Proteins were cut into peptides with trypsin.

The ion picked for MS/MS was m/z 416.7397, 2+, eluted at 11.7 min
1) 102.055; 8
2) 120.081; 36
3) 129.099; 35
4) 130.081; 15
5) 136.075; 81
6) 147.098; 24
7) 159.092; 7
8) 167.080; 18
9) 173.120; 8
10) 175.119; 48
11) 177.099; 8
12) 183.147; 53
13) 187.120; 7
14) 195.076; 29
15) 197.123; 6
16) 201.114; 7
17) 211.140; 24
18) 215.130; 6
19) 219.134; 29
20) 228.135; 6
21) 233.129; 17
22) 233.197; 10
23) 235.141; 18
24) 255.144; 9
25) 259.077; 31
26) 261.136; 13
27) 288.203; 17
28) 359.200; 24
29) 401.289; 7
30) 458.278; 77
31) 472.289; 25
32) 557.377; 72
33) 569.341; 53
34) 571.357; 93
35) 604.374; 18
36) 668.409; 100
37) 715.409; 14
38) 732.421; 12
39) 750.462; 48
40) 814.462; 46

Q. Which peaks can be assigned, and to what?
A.
y1 +R	175.119
y2 +L	288.203
y3 +I	401.289
y5 +VG	557.377
b2-NH3	259.077

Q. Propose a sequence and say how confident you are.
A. QM(+15.99)VGILR 98%